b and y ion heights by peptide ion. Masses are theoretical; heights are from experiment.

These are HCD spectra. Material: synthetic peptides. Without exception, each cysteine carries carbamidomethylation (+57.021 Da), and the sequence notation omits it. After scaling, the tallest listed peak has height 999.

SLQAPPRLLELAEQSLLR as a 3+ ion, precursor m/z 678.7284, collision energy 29
175.119|40 (y1),201.123|150 (b2)
288.203|30 (y2),329.182|160 (b3)
400.219|110 (b4),401.287|20 (y3)
432.259|10 (b8^2),488.319|70 (y4)
553.322|20 (b10^2),609.864|30 (b11^2)
616.378|100 (y5),645.382|20 (b12^2)
720.930|10 (y12^2),745.420|120 (y6)
769.457|40 (y13^2),816.457|120 (y7)
817.983|999 (y14^2),853.502|669 (y15^2)
917.531|420 (y16^2),929.541|40 (y8)
930.533|20 (b17^2),1058.584|30 (y9)
1105.636|50 (b10),1218.720|20 (b11)

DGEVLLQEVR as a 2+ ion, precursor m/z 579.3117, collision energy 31
173.056|160 (b2),175.119|120 (y1)
274.187|80 (y2),302.098|749 (b3)
322.690|20 (y5^2),401.167|220 (b4)
403.230|120 (y3),514.251|120 (b5)
531.289|430 (y4),627.335|30 (b6)
644.373|809 (y5),757.457|999 (y6)
856.525|380 (y7),985.568|30 (y8)

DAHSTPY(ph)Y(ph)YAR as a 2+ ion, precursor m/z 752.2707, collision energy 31
175.119|280 (y1),324.130|420 (b3)
411.162|170 (b4),512.210|60 (b5)
659.239|290 (y9^2),895.279|50 (y5)
992.331|999 (y6),1093.379|190 (y7)
1180.411|420 (y8)

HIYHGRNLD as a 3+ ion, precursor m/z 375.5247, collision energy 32
134.045|140 (y1),251.150|509 (b2)
276.140|110 (b4^2),356.180|250 (y6^2)
382.701|90 (b6^2),414.214|310 (b3)
437.712|60 (y7^2),439.723|260 (b7^2)
517.273|80 (y4),574.294|999 (y5)
711.353|170 (y6)

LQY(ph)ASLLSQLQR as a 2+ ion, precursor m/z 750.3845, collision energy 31
175.119|160 (y1),242.150|609 (b2)
303.178|130 (y2),416.262|160 (y3)
485.180|539 (b3),544.320|180 (y4)
556.217|190 (b4),631.352|939 (y5)
643.249|80 (b5),693.842|100 (y11^2)
744.436|719 (y6),756.333|80 (b6)
857.520|340 (y7),869.417|30 (b7)
944.552|699 (y8),1015.589|629 (y9)
1258.619|999 (y10)

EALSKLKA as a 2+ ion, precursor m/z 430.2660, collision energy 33
201.087|360 (b2),218.150|490 (y2)
273.684|110 (y5^2),314.171|20 (b3)
330.226|310 (y6^2),331.234|350 (y3)
365.745|160 (y7^2),385.742|280 (b7^2)
459.329|290 (y4),546.361|999 (y5)
642.382|50 (b6),659.445|440 (y6)
730.482|110 (y7),770.477|50 (b7)

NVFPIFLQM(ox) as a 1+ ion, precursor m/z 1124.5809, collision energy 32
166.053|190 (y1),214.119|799 (b2)
294.112|989 (y2),361.187|999 (b3)
407.196|490 (y3),458.240|420 (b4)
554.264|470 (y4),571.324|310 (b5)
718.392|190 (b6),764.401|669 (y6)
831.476|100 (b7),911.470|150 (y7)
959.535|20 (b8)